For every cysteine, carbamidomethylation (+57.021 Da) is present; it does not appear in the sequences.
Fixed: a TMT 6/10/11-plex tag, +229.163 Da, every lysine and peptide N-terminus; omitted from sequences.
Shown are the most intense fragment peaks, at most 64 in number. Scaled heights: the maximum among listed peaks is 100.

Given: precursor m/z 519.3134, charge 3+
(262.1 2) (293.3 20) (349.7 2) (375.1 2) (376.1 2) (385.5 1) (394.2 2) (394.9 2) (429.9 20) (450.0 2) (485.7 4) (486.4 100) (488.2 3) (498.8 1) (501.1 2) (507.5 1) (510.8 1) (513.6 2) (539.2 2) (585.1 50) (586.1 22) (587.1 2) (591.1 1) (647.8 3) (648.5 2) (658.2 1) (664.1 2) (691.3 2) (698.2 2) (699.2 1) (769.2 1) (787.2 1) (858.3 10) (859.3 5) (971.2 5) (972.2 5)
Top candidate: VESLEALPILSR, confident, 99%
Modified residues: only the fixed ones
Theoretical neutral mass: 1554.9184 Da
Precursor error: -0.0 ppm
Bonds covered: 6 of 11
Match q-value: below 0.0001
Residues whose order the peaks leave open: V1-A6
Ion assignments: y2+ 262.1; y5++ 293.3; y6++ 349.7; y3+ 375.1; y7-H2O++ 376.1; b6++ or a2+ 429.9; b7++ 486.4; y4+ 488.2; y5+ 585.1; y5+ M+1 586.1; b10++ 647.8; b11++ 691.3; b6+ 858.3; b6+ M+1 859.3; b7+ 971.2

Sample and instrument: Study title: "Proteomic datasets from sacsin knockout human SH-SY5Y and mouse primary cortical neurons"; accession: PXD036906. In terms of species, the sample is from Mus musculus. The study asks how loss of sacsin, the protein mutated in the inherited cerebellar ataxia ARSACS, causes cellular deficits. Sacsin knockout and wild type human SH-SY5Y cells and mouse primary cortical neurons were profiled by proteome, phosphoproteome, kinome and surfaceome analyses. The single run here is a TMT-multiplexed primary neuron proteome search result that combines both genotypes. The protein sample was treated with trypsin for digestion. Fragment ions were generated by CID. Expect fragment mass errors of up to 0.5 m/z.